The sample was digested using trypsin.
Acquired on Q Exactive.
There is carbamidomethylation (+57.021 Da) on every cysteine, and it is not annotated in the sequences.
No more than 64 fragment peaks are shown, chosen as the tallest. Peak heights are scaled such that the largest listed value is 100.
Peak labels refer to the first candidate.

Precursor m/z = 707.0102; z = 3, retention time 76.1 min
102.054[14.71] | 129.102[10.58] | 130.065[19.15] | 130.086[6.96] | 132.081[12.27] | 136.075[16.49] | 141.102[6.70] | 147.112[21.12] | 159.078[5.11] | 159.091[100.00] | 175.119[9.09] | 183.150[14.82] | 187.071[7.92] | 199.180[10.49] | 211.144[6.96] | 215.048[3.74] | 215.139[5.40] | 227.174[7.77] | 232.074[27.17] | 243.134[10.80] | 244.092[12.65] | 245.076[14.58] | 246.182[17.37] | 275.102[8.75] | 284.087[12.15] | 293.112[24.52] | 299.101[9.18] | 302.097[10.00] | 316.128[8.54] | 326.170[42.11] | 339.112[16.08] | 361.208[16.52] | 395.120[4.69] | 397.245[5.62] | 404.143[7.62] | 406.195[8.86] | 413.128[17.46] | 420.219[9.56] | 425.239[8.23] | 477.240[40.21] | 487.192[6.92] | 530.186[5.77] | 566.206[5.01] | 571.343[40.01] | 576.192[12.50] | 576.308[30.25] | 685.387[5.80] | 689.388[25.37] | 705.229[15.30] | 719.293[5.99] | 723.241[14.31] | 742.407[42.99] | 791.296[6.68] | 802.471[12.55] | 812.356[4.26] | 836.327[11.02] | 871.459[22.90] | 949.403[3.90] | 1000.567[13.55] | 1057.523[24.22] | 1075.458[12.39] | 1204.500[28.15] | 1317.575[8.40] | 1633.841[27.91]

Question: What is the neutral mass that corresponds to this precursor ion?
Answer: Taking the proton mass 1.00728 off the m/z and then multiplying by 3 gives 2118.009 Da.

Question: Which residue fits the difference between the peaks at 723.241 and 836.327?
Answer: Peak-to-peak difference 113.086; matches leucine or isoleucine (L/I), residue mass 113.084.

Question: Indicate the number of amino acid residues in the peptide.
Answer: 18 residues.

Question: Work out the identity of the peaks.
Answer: 102.054 is a1, 129.102 is y1-H2O, 130.086 is y1-NH3, 136.075 is Imm-Y, 147.112 is y1, 159.078 is a2, 159.091 is Imm-W, 183.150 is PI-CO internal, 187.071 is b2, 199.180 is IL-CO internal, 211.144 is PI internal, 215.139 is EI-CO internal, 227.174 is IL internal, 243.134 is EI internal, 245.076 is DE internal, 246.182 is y2, 275.102 is EY-H2O internal, 284.087 is b3-H2O, 293.112 is EY internal, 302.097 is b3, 316.128 is WE internal, 326.170 is PID internal, 361.208 is y3, 406.195 is YEI internal, 413.128 is b4-H2O, 425.239 is PIDV internal, 487.192 is WEGN internal, 571.343 is y5, 576.192 is b5-H2O, 685.387 is y6, 705.229 is b6-H2O, 723.241 is b6, 742.407 is y7, 836.327 is b7, 871.459 is y8, 949.403 is b8, 1057.523 is y9

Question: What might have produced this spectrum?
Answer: EGDEYEILIWEGNPIDVK [confident]

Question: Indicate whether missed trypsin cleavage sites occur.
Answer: Count: 0.

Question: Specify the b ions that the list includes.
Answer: b2, b3, b6, b7 and b8.

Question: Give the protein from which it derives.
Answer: Elongation factor P (efp, A0AA87NMJ5, Treponema medium), residues 107 to 124.